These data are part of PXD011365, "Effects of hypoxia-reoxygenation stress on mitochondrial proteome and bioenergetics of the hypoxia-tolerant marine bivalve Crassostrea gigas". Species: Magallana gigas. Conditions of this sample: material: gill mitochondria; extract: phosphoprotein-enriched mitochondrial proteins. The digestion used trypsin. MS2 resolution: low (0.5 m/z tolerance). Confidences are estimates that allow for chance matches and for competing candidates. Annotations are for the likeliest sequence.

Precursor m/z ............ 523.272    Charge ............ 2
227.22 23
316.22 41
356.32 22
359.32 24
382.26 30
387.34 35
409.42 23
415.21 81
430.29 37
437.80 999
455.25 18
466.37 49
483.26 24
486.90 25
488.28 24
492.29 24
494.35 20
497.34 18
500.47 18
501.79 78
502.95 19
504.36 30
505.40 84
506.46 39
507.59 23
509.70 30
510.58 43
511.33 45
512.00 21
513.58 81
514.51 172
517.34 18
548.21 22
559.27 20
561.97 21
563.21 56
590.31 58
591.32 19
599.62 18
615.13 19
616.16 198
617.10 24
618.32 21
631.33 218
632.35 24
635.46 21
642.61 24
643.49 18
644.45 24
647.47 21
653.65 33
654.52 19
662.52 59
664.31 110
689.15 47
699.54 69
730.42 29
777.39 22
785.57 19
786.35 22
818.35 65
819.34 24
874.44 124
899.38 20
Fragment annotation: y4+ (492.29), y5+ +A (563.21), y6+ +T (664.31), y7+ +I (777.39), y8+ +P (874.44), y8++ (437.80), b4+ (382.26), b5+ +T (483.26), prec-H2O++ (514.51)
Hits:
1) GNPITADMVK (firm)
PTMs: none | Formula: C44H76N12O15S | Share of listed intensity explained: 42% | Bond coverage: 5 of 9 | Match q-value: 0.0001 | Neutral mass: 1044.529 Da | Order not shown by the fragments: G1-N2, D7-K10